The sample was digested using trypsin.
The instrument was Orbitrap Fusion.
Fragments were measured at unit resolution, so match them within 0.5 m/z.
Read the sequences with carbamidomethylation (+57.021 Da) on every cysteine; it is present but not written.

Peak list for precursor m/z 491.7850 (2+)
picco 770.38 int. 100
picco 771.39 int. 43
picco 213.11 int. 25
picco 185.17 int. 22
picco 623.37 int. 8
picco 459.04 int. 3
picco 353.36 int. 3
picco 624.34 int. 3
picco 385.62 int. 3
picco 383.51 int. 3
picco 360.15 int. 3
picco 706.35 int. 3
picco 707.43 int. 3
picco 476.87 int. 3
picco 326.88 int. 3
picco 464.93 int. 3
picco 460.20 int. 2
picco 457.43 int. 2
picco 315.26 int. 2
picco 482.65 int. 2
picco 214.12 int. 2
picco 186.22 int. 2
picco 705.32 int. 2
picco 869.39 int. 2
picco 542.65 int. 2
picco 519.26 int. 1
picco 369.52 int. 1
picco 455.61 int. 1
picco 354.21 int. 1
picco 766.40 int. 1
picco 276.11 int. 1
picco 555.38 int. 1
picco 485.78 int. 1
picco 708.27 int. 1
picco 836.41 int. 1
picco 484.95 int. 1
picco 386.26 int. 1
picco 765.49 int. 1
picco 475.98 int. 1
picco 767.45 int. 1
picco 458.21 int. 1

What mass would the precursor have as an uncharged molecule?
Taking the proton mass 1.00728 off the m/z and then multiplying by 2 gives 981.555 Da.

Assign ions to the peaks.
a2 (185.17) | b2 (213.11) | y2 (276.11) | b3 (360.15) | y6^2+ (385.62) | prec-18^2+ (482.65) | y5 (623.37) | y5 isotope (624.34) | y6 (770.38) | y6 isotope (771.39) | b7 (836.41)

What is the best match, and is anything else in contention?
#1 LVFYALEK	0.99

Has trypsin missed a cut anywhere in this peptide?
No missed sites.

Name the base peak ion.
The peak at m/z 770.38 is assigned to y6, which represents the last 6 residues (FYALEK), charge 1+.

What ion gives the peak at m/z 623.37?
mz=623.37; ion=y5; description=the last 5 residues (YALEK), charge 1+